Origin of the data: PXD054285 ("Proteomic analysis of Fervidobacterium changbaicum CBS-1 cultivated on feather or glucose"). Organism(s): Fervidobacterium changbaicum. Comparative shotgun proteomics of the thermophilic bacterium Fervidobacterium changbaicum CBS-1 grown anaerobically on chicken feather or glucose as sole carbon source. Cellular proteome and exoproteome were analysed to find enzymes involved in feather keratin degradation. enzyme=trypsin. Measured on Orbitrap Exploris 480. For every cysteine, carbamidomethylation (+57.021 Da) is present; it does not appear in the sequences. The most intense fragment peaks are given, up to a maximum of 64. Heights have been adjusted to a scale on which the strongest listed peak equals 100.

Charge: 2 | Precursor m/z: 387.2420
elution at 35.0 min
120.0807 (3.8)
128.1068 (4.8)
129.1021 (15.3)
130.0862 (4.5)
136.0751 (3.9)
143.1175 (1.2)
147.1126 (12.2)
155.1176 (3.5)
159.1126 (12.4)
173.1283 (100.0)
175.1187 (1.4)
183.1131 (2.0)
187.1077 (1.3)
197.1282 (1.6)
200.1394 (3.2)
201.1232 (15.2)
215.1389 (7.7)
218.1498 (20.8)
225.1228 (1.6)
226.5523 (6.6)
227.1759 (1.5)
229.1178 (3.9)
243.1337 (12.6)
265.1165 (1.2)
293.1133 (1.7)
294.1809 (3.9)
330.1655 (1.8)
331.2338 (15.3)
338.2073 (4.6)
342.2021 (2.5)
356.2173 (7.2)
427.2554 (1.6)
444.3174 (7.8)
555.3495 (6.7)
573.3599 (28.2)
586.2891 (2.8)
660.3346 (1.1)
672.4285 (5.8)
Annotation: 129.10: y1-H2O; 130.09: y1-NH3; 147.11: y1; 173.13: a2; 183.11: b2-H2O; 200.14: y2-H2O; 201.12: b2; 215.14: int(EI-CO); 218.15: y2; 225.12: int(EI-H2O); 227.18: int(IL); 229.12: int(VE); 243.13: int(EI); 330.17: b3; 331.23: y3; 338.21: int(EIL-H2O); 342.20: int(VEI); 356.22: int(EIL); 427.26: int(EILA); 444.32: y4; 555.35: y5-H2O; 573.36: y5; 672.43: y6
Candidate: TVEILAK (prob. 0.99)
Modifications: none
Theoretical neutral mass: 772.4695 Da
Mass error: -0.0 ppm
Cleavages seen: 6 of 6
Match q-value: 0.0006
Source protein: Ornithine carbamoyltransferase (argF, A0ABX5QQI8)
Taxon: Fervidobacterium changbaicum
Stretches of unproven order: none